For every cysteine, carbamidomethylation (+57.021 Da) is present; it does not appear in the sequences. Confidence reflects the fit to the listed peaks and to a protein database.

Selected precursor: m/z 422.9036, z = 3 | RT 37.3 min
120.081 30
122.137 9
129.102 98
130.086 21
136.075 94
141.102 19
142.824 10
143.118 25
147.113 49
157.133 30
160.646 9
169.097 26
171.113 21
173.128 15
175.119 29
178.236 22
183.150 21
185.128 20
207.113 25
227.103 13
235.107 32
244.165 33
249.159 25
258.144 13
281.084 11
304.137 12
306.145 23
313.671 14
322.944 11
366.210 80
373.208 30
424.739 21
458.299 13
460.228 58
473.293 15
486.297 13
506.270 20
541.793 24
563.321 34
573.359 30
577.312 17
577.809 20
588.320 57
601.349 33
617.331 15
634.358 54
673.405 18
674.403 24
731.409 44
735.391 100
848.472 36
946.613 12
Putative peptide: IAAYLFKGNNR (confidence 0.99)
Mods: none
Observed mass: 1265.689 Da
Ion assignments:
y1 175.119
y4 460.228
y5 588.320
y6 735.391
y7 848.472
y7++ 424.739
y8++ 506.270
y9++ 541.793
y10++ 577.312
b2 185.128
a2 157.133
internal AAY 306.145
imm F 120.081
imm Y 136.075
y10++ 13C 577.809

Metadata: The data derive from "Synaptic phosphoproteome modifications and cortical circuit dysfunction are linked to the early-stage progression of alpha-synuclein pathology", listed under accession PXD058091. The sample analysed here came from Mus musculus. Experimental condition: strain: C57; material: sensorimotor cortex homogenate; treatment: alpha-synuclein preformed fibrils; time: 3 months post-injection; extract: phosphopeptide enrichment (PolyMAC). Proteins were cut into peptides with trypsin. MS/MS on Orbitrap Fusion Lumos, fragmentation by HCD.